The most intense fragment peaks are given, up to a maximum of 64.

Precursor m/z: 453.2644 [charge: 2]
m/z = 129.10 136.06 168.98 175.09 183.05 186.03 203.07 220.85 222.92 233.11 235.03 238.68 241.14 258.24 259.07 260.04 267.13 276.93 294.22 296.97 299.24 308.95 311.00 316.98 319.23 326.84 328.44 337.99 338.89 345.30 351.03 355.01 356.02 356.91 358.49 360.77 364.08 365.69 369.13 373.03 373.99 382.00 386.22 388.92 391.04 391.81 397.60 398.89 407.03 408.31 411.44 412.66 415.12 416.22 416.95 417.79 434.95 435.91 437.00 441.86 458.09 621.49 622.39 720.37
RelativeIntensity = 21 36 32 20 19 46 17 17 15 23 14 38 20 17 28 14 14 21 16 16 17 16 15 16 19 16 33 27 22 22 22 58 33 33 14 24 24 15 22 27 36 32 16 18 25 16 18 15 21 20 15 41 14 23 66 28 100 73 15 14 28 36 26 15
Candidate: KGVVSM[Oxidation]LR - 55%; or GQVYILGR - 15%; or something unlisted - 30%
Observed mass: 904.514 Da
Peak annotations (best match): y(1) = 175.09, y(3) = 434.95, y(5) = 621.49, y(6) = 720.37, y(6) 2+ = 360.77, b(2) = 186.03, b(2)-NH3 = 168.98, b(3)-H2O = 267.13

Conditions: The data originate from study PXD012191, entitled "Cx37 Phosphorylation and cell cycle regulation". Taxonomy: Mus musculus. Sample details: strain: iRin37-WT (rat insulinoma cell line); material: cells, immunoprecipitated Cx37 gel band; genotype: doxycycline-inducible wild type Cx37; time: 24 h doxycycline induction; extract: Cx37 immunoprecipitation, in-gel trypsin digest. Measured on Orbitrap Fusion Lumos. Expect fragment mass errors of up to 0.5 m/z.